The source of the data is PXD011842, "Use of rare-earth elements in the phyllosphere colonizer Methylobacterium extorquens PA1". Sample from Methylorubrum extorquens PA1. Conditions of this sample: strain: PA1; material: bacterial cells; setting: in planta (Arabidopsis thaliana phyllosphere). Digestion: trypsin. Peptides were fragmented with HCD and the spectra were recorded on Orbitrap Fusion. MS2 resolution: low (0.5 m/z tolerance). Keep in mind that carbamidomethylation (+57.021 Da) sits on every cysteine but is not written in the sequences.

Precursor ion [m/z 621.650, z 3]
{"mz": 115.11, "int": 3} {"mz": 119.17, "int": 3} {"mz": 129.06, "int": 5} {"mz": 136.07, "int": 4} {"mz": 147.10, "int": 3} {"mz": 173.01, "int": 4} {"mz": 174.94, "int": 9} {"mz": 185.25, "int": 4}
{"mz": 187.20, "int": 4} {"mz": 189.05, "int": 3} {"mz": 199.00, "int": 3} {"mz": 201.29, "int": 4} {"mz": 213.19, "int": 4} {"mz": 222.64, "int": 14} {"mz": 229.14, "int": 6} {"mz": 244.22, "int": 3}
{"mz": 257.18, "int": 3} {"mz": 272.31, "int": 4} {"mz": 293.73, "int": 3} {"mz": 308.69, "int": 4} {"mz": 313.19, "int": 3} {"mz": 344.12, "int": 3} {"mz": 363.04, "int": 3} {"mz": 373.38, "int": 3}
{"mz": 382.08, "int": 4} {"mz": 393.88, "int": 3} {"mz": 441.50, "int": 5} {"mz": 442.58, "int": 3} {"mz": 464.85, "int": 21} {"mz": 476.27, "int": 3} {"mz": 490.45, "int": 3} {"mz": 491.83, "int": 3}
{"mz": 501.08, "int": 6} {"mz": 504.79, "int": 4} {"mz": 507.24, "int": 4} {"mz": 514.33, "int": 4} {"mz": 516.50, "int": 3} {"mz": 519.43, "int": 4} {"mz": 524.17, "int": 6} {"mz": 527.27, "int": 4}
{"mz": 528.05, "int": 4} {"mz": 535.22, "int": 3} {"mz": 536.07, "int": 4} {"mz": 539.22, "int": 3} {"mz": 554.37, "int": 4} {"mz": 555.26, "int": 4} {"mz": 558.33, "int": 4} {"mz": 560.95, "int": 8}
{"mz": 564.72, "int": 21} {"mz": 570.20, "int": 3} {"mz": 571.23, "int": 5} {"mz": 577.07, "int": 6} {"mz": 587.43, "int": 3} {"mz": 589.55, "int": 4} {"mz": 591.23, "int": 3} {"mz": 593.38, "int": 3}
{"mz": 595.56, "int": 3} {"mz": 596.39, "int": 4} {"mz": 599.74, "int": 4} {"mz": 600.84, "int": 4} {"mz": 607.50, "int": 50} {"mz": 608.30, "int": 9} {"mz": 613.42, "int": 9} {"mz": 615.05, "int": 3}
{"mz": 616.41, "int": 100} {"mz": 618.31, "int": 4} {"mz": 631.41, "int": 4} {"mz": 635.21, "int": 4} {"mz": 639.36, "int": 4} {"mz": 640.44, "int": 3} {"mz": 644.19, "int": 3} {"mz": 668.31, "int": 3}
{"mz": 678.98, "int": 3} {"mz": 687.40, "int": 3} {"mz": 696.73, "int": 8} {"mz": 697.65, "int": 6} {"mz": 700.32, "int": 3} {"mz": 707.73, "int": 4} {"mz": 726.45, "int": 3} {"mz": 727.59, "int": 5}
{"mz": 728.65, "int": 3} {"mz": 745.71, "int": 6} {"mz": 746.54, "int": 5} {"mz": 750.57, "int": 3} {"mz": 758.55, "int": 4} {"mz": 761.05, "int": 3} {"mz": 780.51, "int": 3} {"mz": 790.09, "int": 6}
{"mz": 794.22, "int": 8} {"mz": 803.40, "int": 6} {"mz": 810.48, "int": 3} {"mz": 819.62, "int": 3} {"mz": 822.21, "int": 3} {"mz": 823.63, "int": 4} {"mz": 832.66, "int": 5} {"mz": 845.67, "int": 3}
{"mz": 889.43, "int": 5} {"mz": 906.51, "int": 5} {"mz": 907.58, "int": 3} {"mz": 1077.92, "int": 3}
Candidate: (carb)-EAIDRDYIVEGDLRR (prob. 90%)
PTMs: carbamylation on the N-terminus; Formula: C78H127N25O28; Calculated monoisotopic mass: 1861.9282 Da; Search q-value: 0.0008; Protein's organism: Methylorubrum extorquens; Measured neutral mass: 1861.928 Da; Order not shown by the fragments: I3-D4, R5-Y7, I8-E10, G11-D12, L13-R14
Assignments: 136.07 [immonium Y] | 174.94 [y1] | 222.64 [y3²⁺] | 244.22 [b2] | 464.85 [y11³⁺] | 564.72 [y14³⁺] | 616.41 [y5] | 906.51 [b7] | 907.58 [b7 isotope]